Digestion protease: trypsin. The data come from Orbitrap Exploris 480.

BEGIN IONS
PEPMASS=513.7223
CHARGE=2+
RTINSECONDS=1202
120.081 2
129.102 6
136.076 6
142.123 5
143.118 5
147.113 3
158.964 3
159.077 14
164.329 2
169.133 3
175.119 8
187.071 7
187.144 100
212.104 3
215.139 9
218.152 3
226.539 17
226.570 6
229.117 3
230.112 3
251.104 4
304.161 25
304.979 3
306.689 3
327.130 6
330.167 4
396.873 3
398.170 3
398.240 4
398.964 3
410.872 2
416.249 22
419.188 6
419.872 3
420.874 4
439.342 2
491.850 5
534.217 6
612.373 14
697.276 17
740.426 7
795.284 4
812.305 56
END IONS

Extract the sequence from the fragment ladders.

The precursor at m/z 513.7223 with charge 2+ has a neutral mass of 1025.430 Da.

y series, read from the C-terminus, starting from water plus a proton (19.018):
y1 175.119: +156.101 = R
y2 304.161: +129.042 = E
y3 419.188: +115.027 = D
y4 534.217: +115.029 = D
y5 697.276: +163.059 = Y
y6 812.305: +115.029 = D
Gap between the last y ion and the whole peptide (MH+): 214.13 = tentatively L/I + T, order unknown

b ladder (N-terminus first), start = proton (1.007):
b2 215.139: +214.132 = tentatively L/I + T, order unknown
b3 330.167: +115.028 = D

These singly charged ions give only part of the sequence: [214.132 Da]DYDDER.

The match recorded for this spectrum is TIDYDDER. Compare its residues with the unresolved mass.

214.132 Da is TI, whose residues add up to 214.132.
Peptide mass: 1025.430 Da (calculated).

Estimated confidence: very high, 99%
Identified fragments: 175.12 y1+ +R, 304.16 y2+ +E, 419.19 y3+ +D, 534.22 y4+ +D, 697.28 y5+ +Y, 812.31 y6+ +D, 215.14 b2+ +TI, 330.17 b3+ +D, 795.28 y6-NH3+, 187.14 a2+, 229.12 internal ID, 136.08 immonium Y